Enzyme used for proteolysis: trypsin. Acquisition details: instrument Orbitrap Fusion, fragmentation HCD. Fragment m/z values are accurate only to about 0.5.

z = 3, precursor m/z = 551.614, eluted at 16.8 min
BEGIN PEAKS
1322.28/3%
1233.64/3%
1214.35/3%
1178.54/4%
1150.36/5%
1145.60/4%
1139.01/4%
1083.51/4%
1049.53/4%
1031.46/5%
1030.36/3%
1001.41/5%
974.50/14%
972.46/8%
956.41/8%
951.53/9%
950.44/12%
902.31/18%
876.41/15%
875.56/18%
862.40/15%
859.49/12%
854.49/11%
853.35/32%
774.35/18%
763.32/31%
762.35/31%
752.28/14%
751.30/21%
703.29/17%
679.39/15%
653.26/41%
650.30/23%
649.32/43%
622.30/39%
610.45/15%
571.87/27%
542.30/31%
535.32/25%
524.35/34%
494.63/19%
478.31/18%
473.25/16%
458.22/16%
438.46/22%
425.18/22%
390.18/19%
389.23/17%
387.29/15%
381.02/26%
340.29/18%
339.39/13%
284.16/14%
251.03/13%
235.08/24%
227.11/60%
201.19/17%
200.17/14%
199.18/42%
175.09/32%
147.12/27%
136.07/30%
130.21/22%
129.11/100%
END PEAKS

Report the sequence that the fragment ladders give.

Neutral mass 1651.820 Da (precursor m/z 551.614, 3+).

Starting from water plus a proton (19.018), the y series reads from the C-terminus:
y1 147.12: +128.10 = K/Q
y2 284.16: +137.04 = H
y4 478.31: +194.15 = a gap that may be G + H, or P + P (this step gives no order)
y5 535.32: +57.01 = G
y6 622.30: +86.98 = S
y7 751.30: +129.00 = E
y9 950.44: +199.14 = a gap that may be A + K/Q (this step gives no order)
y10 1049.53: +99.09 = V
Mass difference, last y ion to MH+: 603.30 = a stretch that the mass alone does not identify

b ions: N-terminus first, starting mass one proton (1.007):
b ion 340.29: +339.28 = a stretch that the mass alone does not identify
b ion 703.29: +363.00 = a stretch that the mass alone does not identify
b ion 774.35: +71.06 = A
b ion 902.31: +127.96 = K/Q
b ion 1031.46: +129.15 = E

Between the cleavages of b 340.29 and y 1049.53, by the precursor mass: 264.01 = a gap that may be T + Y (this step gives no order)

These steps get as far as [339.28 Da][264.01 Da]VA(K/Q)ESG[194.15 Da]H(K/Q), leaving the gaps open.

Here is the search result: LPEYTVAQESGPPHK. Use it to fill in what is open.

339.28: LPE, 339.179 by calculation
264.01: YT, 264.111 by calculation
194.15: PP, 194.106 by calculation
Total: 1651.821 Da calculated, 1651.820 Da from the precursor.

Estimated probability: 0.99
Fragment matches:
| m/z | ion |
|---|---|
| 147.12 | y1 |
| 284.16 | y2 |
| 478.31 | y4 |
| 535.32 | y5 |
| 622.30 | y6 |
| 751.30 | y7 |
| 950.44 | y9 |
| 1049.53 | y10 |
| 340.29 | b3 |
| 703.29 | b6 |
| 774.35 | b7 |
| 902.31 | b8 |
| 1031.46 | b9 |
| 129.11 | y1-H2O |
| 862.40 | y8-NH3 |
| 136.07 | Imm-Y |
| 951.53 | y9 isotope |